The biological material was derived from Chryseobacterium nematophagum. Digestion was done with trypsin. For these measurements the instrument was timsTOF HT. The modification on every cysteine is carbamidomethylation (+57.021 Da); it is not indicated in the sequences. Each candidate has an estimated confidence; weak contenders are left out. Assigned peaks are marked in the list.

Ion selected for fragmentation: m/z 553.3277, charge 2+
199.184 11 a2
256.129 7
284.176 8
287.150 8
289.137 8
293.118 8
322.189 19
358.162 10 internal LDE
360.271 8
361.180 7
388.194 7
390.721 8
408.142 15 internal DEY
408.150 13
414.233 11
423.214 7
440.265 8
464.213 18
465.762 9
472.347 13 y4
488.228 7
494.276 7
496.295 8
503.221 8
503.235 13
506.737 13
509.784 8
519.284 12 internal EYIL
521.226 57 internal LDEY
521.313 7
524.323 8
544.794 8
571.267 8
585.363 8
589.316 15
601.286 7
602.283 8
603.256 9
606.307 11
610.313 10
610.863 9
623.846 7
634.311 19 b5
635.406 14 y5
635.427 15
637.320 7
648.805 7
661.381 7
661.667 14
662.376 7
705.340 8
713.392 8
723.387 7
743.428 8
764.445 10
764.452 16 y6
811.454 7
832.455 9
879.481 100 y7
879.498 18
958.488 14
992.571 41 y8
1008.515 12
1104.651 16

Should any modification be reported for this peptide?
No.

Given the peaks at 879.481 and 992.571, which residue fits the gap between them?
The two peaks differ by 113.090; this matches leucine or isoleucine (L/I), residue mass 113.084.

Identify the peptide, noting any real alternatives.
#1 LLDEYILVK: very high, 98%

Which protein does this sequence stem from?
StlD/DarB family beta-ketosynthase (D1632_00690, A0A3M7LCP8), residues 266 to 274 (other genes whose proteins hold it: 1).